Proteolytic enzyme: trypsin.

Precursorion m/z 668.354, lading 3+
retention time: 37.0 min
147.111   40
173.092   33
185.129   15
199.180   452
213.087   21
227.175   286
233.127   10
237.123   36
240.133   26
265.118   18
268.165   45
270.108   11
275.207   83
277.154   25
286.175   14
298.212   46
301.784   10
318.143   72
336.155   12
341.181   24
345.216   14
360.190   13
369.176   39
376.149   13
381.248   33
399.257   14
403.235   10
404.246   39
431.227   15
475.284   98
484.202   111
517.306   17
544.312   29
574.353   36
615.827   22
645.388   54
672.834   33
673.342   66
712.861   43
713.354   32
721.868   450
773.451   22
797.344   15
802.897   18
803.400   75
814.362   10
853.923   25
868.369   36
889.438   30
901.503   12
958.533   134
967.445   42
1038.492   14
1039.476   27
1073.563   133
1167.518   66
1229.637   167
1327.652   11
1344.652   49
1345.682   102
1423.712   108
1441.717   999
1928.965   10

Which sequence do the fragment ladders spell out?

Neutral precursor mass: 2002.040 Da, from m/z 668.354 at charge 3+.

We read the y series from the C-terminus, starting from water plus a proton (19.018):
y1 147.111: +128.093 = K
y2 275.207: +128.096 = K
y3 404.246: +129.039 = E
y4 475.284: +71.038 = A
y5 574.353: +99.069 = V
y6 645.388: +71.035 = A
y7 773.451: +128.063 = Q
y8 901.503: +128.052 = Q
y9 958.533: +57.030 = G
y10 1073.563: +115.030 = D
y12 1229.637: +156.074 = a gap, perhaps G + V
y13 1344.652: +115.015 = tentatively D
y14 1441.717: +97.065 = P
The gap from the last y ion to the whole peptide (MH+) is 561.33, which corresponds to a gap, left open

b ladder as read from the N-terminus, with a proton (1.007) as the base:
b2 227.175: +226.168 = tentatively L/I + L/I
b3 298.212: +71.037 = A
b4 399.257: +101.045 = T

From b 399.257, y 1441.717 and the neutral mass: 163.08 = Y

Reading, N- to C-terminus: (226.168 Da)ATYP(115.015 Da)(156.074 Da)DGQQAVAEKK (unresolved stretches are given as masses).

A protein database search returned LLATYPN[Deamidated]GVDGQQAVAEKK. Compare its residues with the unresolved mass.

- LL: calculated 226.168, observed 226.168
- N[Deamidated]: calculated 115.027, observed 115.015
- GV: calculated 156.090, observed 156.074
Peptide mass: 2002.037 Da (calculated).

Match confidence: very high, 99%
Fragment ions:
* 147.111 = y1+
* 173.092 = int AT
* 185.129 = int LA
* 199.180 = a2+
* 213.087 = int PN[Deamidated]
* 227.175 = b2+
* 237.123 = int TY-CO
* 265.118 = int TY
* 268.165 = int LAT-H2O
* 270.108 = int PN[Deamidated]G
* 275.207 = y2+
* 286.175 = int LAT
* 298.212 = b3+
* 318.143 = int ATY-H2O
* 336.155 = int ATY
* 369.176 = int PN[Deamidated]GV
* 376.149 = int YPN[Deamidated]
* 381.248 = b4-H2O+
* 399.257 = b4+
* 404.246 = y3+
* 475.284 = y4+
* 484.202 = int PN[Deamidated]GVD
* 544.312 = b5-H2O+
* 574.353 = y5+
* 645.388 = y6+
* 672.834 = y13++
* 712.861 = y14-NH3++
* 773.451 = y7+
* 802.897 = y15++
* 901.503 = y8+
* 958.533 = y9+
* 1073.563 = y10+
* 1229.637 = y12+
* 1327.652 = y13-NH3+
* 1344.652 = y13+
* 1423.712 = y14-H2O+
* 1441.717 = y14+